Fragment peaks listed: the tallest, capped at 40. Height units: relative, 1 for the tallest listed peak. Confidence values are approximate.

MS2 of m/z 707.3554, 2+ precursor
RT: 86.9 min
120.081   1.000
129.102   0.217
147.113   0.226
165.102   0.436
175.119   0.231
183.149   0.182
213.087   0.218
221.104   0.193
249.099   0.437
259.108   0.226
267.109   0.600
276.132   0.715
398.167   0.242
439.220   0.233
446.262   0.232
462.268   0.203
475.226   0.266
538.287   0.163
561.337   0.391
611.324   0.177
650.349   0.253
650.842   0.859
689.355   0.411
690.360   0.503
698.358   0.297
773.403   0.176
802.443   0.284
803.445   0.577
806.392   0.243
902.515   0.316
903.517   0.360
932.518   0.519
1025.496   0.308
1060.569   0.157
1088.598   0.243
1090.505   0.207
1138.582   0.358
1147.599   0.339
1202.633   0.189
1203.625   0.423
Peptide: EHSSWDLLGLEK - fairly high, 90%
Elemental formula: C63H96N16O21 | Calculated monoisotopic mass: 1412.6936 Da | Error: +1.9 ppm | From protein: Receptor-type tyrosine-protein phosphatase F (Ptprf, A2A8L5) | Position in protein: 665-676
Assigned peaks: {"b2+": 267.109, "b2-H2O+": 249.099, "y10+": 1147.599, "y4+": 446.262, "y1+": 147.113, "y1-H2O+": 129.102, "y9+": 1060.569}
Probably mixed in: FQIMNEIVYEK (2+), giving b2+ 276.132, y3+ 439.220, y4+ 538.287, y8+ 1025.496, y9+ 1138.582

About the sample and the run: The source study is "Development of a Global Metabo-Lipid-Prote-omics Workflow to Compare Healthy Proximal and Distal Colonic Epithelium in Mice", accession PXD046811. Species of origin: Mus musculus. The sample: genotype: wild type; health: healthy. The enzyme used for digestion was trypsin. Recorded with HCD fragmentation (instrument: Q Exactive HF-X).